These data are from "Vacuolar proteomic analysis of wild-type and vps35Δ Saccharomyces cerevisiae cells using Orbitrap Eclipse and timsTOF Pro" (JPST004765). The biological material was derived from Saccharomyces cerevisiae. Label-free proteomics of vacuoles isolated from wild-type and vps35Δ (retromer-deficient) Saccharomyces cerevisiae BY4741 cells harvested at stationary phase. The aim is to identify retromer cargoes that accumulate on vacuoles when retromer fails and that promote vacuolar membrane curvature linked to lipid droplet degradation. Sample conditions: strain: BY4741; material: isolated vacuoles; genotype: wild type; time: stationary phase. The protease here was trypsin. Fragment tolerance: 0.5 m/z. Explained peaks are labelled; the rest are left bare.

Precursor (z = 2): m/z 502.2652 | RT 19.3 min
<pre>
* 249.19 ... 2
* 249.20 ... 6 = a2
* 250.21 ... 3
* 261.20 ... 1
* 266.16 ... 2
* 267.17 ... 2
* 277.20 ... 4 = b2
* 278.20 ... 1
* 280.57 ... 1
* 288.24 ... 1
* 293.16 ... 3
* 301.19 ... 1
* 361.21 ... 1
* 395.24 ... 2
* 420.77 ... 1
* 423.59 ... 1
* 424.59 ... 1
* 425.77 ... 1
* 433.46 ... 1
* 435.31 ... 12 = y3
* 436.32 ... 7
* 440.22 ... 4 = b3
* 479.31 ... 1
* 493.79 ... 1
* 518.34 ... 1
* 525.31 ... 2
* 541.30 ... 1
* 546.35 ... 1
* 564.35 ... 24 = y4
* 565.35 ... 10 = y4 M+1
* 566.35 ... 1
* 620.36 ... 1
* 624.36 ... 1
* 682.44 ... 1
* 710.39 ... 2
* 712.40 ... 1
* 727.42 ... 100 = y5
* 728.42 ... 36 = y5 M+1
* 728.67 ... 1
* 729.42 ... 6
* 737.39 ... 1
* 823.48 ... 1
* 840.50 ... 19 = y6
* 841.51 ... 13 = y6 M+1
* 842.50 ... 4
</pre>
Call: YLYEFLR
Match probability: 99%
Elemental formula: C50H70N10O12; Error: -1.6 ppm; Backbone bonds with an ion: 4 of 6; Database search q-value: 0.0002; Taxon: Saccharomyces cerevisiae; Observed mass: 1002.516 Da; Cleavage: one end was not made by the enzyme